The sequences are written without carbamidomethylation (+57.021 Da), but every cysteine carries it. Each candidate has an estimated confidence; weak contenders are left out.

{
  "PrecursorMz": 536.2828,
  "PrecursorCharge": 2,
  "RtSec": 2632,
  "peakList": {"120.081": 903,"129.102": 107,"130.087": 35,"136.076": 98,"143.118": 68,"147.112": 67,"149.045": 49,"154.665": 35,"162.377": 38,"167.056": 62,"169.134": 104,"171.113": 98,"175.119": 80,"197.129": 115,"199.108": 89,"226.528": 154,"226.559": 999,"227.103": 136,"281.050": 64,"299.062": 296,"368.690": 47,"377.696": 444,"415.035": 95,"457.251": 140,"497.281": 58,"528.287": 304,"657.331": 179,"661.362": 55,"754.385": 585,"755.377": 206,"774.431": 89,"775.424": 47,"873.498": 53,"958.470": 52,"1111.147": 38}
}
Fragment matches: 175.119 (y1), 457.251 (y4), 528.287 (y5), 657.331 (y6), 754.385 (y7), 377.696 (y7(2+)), 958.470 (y9), 171.113 (b2), 368.690 (y7-H2O(2+)), 143.118 (a2), 199.108 (internal PE-CO), 227.103 (internal PE), 120.081 (imm(F))
Interpretation: LGFPEAPNAR 0.99
Modified residues: none; Elemental formula: C48H74N14O14; Theoretical neutral mass: 1070.5509 Da; Matched intensity: 52%; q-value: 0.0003; Source protein: Uncharacterized protein (FOMPIDRAFT_1032485, S8DSR7); Location: 283-292; Order taken from the database: P7-A9

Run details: The sample is from Fomitopsis pinicola. The sample was digested using trypsin. Spectrometer: Orbitrap Exploris 480.